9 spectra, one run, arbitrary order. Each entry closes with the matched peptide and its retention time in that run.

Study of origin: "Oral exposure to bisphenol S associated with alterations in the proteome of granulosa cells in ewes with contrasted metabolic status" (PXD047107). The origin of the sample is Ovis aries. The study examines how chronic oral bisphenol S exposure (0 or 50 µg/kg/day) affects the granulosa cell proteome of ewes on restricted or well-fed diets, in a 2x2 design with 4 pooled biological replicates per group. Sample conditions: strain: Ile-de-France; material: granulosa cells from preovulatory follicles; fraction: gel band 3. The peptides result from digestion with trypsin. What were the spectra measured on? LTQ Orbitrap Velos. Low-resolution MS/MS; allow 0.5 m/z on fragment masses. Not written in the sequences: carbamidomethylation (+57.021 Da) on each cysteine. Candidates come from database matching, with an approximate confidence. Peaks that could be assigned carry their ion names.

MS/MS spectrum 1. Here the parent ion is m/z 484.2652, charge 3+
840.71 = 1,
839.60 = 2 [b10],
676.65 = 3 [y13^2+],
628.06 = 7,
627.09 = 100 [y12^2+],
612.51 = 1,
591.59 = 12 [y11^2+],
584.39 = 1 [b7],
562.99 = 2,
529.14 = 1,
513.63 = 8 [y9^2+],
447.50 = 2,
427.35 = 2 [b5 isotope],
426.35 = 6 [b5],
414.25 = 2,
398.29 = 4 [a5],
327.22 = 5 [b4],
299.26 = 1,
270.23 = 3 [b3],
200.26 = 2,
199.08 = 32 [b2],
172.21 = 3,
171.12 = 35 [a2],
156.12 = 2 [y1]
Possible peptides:
1. VVAGVASALAHRYH (prob. 90%)
tR = 26.3 min

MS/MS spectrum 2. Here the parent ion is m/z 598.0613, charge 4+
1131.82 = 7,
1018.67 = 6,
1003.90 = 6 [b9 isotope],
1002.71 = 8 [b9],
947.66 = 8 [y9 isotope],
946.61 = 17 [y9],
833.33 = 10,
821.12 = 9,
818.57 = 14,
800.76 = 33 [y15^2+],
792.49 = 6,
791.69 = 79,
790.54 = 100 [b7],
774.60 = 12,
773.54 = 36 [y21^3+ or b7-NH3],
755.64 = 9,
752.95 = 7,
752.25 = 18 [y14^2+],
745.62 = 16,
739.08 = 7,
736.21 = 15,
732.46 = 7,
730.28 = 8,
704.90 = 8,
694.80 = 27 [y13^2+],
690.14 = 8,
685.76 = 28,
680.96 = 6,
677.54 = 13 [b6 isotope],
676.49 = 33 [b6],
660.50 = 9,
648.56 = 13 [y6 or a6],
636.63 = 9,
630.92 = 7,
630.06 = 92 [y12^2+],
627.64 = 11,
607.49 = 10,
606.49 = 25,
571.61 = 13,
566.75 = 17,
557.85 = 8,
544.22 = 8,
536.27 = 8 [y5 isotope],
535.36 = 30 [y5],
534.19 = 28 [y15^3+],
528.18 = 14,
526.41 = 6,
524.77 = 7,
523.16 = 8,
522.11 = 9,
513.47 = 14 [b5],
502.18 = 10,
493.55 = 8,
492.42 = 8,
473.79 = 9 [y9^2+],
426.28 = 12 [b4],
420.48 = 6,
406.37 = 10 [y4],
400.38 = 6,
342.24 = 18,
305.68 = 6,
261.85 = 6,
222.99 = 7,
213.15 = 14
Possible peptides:
1. AIKISYNPDEPSKPSNIESATK (prob. 99%)
tR = 36.6 min

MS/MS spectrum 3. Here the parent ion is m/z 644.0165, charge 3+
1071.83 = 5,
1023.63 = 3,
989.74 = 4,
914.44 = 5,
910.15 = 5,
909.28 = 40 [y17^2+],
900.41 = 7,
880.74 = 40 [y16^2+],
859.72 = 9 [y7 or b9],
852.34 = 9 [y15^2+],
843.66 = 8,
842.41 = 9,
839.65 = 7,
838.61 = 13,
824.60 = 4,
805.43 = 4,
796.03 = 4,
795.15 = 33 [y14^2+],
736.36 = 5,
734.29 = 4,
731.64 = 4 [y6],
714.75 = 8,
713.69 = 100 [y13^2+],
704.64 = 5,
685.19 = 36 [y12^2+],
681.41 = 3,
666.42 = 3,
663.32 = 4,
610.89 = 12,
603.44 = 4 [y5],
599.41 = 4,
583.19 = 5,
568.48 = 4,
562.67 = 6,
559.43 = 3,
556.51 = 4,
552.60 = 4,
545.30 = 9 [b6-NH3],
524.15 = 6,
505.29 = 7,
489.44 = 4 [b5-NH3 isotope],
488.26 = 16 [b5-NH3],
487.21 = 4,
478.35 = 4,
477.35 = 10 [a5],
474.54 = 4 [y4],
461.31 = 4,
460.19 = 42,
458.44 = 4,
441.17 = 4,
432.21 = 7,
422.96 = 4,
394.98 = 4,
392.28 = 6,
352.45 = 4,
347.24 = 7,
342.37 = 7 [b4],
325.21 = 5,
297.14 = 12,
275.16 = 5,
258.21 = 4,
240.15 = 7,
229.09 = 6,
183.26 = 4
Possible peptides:
1. LGGNYGPTVLVQQEAQKK (prob. 99%)
tR = 43.8 min

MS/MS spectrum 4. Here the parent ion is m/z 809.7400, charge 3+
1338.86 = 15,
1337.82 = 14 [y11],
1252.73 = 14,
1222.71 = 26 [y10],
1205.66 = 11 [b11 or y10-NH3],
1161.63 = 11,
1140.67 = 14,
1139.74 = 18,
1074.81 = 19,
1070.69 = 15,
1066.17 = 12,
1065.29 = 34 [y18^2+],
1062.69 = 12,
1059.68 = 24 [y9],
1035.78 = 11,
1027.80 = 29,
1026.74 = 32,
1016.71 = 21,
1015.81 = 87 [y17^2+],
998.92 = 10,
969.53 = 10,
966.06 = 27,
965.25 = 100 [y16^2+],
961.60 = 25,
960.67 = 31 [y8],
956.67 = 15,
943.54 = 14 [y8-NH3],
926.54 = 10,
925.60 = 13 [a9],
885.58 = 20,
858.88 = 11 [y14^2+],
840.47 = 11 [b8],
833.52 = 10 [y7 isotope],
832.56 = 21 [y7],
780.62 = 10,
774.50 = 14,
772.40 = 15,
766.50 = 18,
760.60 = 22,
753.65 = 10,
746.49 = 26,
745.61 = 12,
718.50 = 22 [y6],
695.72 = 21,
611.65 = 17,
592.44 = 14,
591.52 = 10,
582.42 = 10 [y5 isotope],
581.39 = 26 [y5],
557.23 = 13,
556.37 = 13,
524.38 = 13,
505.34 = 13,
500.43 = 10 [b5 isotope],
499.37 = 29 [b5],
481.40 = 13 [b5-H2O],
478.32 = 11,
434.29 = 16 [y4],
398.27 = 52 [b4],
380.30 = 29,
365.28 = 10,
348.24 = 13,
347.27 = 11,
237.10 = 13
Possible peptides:
1. IGKVTPDELHDYVQNHFTSAR (prob. 99%)
tR = 53.7 min

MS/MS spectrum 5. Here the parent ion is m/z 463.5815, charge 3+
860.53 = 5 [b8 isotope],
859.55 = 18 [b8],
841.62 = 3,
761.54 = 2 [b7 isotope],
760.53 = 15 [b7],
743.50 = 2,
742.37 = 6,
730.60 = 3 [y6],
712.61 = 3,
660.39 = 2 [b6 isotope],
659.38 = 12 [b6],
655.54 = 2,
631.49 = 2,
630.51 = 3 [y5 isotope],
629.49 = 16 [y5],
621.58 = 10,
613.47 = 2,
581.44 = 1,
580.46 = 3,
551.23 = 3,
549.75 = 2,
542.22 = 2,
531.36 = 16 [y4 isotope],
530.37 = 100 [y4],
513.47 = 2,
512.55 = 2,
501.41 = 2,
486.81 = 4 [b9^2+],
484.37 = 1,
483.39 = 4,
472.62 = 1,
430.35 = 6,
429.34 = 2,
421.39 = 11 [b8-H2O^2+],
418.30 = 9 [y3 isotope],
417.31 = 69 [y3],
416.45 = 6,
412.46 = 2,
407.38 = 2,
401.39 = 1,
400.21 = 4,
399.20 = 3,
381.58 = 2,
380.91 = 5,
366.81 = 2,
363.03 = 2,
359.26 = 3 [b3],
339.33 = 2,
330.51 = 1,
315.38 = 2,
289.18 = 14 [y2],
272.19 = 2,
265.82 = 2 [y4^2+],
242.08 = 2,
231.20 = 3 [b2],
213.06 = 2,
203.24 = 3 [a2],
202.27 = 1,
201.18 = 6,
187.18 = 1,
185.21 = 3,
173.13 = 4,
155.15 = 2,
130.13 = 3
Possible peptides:
1. TEKGGWTVIQNR (prob. 99%)
tR = 28.9 min

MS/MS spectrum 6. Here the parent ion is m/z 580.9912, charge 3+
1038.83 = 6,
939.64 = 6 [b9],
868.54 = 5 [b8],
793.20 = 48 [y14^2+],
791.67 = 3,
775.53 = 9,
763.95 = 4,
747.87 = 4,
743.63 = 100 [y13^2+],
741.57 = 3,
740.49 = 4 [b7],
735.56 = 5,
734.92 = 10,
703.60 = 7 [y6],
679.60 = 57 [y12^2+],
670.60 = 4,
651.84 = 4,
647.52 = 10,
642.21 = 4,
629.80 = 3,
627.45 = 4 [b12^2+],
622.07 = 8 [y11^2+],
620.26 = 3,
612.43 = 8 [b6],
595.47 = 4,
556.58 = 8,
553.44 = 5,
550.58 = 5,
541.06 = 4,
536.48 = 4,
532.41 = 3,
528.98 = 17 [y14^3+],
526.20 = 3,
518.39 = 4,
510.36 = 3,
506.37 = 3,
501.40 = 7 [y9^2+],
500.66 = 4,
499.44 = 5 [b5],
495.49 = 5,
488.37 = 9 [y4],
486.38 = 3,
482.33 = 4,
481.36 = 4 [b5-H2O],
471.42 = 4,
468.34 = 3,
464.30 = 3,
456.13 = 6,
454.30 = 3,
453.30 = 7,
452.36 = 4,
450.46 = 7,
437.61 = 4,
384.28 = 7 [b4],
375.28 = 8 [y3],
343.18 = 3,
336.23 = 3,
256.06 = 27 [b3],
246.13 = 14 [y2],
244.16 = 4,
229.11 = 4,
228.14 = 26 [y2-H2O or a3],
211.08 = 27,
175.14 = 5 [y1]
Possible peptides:
1. GVVQDLQQAVSKLEAR (prob. 99%)
tR = 79.5 min

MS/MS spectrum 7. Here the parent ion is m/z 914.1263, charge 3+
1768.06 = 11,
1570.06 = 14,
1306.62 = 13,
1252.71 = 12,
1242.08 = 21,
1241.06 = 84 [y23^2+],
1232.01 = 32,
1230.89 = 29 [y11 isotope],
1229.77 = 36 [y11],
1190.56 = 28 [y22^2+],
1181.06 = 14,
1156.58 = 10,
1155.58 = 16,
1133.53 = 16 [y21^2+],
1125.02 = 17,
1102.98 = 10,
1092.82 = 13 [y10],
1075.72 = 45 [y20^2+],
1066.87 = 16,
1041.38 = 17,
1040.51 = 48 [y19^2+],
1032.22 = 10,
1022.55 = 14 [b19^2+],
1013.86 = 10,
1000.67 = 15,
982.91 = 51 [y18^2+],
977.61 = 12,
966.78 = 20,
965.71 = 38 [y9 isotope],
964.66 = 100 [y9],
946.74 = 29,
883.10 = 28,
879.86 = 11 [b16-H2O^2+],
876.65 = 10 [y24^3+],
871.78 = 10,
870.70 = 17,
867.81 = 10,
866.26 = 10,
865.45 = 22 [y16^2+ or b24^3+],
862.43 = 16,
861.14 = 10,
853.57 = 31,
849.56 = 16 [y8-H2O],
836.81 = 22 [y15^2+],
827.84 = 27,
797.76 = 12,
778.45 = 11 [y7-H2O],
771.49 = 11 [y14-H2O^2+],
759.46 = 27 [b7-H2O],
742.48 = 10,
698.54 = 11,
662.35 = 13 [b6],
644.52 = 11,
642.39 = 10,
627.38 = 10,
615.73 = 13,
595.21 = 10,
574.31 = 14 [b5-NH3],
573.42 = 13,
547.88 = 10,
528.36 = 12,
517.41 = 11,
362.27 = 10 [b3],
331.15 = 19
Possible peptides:
1. IFTNDADFSGITNDHKPAVSQVVHK (prob. 99%)
tR = 48.3 min

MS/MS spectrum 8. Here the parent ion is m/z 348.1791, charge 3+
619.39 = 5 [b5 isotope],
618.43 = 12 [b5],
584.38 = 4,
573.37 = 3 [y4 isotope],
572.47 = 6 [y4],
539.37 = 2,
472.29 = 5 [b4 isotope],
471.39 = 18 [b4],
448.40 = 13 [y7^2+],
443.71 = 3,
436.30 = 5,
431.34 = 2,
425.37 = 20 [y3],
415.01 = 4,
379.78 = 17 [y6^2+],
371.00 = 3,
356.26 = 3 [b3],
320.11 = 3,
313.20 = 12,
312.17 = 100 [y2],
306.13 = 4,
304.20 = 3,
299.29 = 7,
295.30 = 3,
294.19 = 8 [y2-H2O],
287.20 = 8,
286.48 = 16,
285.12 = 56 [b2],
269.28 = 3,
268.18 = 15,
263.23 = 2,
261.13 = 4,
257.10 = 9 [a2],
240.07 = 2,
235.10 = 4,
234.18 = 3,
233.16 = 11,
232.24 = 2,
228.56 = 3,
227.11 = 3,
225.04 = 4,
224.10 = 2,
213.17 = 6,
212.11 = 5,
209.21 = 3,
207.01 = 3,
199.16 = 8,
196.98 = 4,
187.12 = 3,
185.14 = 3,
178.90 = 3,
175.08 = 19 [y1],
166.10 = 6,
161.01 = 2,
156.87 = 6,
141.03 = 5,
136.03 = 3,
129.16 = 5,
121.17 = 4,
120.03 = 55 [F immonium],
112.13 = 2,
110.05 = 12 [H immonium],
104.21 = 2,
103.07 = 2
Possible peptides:
1. FHADFLHR (prob. 99%)
tR = 29.6 min

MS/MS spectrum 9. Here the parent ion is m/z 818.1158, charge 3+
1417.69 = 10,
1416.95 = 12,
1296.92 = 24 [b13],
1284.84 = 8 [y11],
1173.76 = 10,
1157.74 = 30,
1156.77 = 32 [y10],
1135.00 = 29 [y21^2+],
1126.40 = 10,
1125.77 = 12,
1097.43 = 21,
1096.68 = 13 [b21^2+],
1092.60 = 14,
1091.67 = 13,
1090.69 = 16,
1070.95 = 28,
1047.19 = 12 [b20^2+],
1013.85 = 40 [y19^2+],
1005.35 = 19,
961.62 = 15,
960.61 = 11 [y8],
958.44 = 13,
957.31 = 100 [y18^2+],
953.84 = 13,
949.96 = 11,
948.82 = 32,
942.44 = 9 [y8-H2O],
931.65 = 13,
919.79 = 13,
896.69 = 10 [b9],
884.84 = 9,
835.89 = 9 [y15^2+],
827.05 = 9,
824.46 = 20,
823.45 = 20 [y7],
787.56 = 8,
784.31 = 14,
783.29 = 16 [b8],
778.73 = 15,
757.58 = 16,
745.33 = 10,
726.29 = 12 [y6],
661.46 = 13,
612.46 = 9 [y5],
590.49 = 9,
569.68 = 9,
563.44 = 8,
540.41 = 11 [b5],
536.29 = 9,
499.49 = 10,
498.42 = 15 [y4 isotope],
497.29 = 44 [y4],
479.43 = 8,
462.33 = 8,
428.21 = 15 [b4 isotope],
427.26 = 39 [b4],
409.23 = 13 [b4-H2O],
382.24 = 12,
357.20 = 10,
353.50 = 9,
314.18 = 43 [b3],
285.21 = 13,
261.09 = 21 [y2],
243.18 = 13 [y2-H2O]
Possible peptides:
1. AIEILGGELGSKKPVHPNDHVNK (prob. 99%)
tR = 29.8 min